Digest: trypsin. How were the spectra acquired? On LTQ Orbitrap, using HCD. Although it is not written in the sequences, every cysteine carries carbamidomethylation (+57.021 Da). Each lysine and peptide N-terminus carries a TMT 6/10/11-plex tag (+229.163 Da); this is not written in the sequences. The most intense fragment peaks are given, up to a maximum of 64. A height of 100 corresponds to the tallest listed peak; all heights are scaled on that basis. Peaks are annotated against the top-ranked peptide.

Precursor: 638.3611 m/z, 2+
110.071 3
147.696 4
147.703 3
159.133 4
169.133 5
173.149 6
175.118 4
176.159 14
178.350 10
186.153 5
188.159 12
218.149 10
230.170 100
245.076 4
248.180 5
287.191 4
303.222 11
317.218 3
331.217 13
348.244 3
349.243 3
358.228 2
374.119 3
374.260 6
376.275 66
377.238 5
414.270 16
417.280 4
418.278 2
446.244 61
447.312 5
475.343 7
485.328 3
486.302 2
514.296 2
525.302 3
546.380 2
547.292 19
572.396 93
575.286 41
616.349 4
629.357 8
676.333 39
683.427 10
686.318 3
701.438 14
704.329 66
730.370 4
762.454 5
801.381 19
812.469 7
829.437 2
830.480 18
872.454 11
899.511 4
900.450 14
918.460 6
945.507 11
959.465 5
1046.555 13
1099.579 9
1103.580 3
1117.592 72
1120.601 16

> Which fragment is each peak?
y_1 +K 376.275
y_2 +V 475.343
y_3 +P 572.396
y_4 +E 701.438
y_5 +E 830.480
y_6 +D 945.507
b_1 +T 331.217
b_2 +D 446.244
b_3 +E 575.286
b_4 +E 704.329
b_5 +P 801.381
b_6 +V 900.450
y_4-H2O 683.427
y_5-H2O 812.469
b_4-H2O 686.318
a_1 303.222
a_3 547.292
a_4 676.333
a_6 872.454
p-H2O++ 629.357
DE internal 245.076
DEE internal 374.119
intact tag 230.170

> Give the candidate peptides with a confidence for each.
TDEEPVK
ID confidence: 0.99

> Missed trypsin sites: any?
Zero.

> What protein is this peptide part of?
Heterogeneous nuclear ribonucleoprotein D-like (HNRNPDL, O14979, Homo sapiens), residues 282 to 288 (not unique: other genes encoding it, 1).

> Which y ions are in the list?
y1, y2, y3, y4, y5 and y6.